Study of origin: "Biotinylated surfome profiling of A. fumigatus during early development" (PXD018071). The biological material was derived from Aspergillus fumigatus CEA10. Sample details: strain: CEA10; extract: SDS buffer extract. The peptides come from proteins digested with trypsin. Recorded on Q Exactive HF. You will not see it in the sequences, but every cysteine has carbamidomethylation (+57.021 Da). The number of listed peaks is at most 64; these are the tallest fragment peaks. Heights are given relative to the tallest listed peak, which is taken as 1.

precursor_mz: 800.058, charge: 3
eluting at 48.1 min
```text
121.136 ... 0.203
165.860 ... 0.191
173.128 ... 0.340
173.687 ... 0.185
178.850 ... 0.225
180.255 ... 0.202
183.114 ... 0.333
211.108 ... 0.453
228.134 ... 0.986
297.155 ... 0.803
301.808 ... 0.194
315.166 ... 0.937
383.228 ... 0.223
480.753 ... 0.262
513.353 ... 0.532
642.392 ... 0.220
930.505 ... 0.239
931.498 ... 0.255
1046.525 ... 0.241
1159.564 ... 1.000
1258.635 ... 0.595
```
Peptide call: LNSISDM(ox)SYLVNDSSNEPLRK
Estimated confidence: 0.90
Alternatives: none
Modified residues: oxidation on M7
Formula: C100H164N28O38S
Calculated mass: 2397.1482 Da
Explained intensity: 67%
Protein match: Acetyl-CoA carboxylase (CUT6, A0A9P8NP38)
Position in protein: 1161-1181
Protein's organism: Aspergillus fumigatus
Peak annotations:
```text
121.136 ... 0.203 <unknown>
165.860 ... 0.191 <unknown>
173.128 ... 0.340 <unknown>
173.687 ... 0.185 <unknown>
178.850 ... 0.225 <unknown>
180.255 ... 0.202 <unknown>
183.114 ... 0.333 <unknown>
211.108 ... 0.453 <b2-NH3>
228.134 ... 0.986 <b2>
297.155 ... 0.803 <b3-H2O>
301.808 ... 0.194 <unknown>
315.166 ... 0.937 <b3>
383.228 ... 0.223 <unknown>
480.753 ... 0.262 <unknown>
513.353 ... 0.532 <y4>
642.392 ... 0.220 <y5>
930.505 ... 0.239 <y8>
931.498 ... 0.255 <unknown>
1046.525 ... 0.241 <unknown>
1159.564 ... 1.000 <y10>
1258.635 ... 0.595 <y11>
```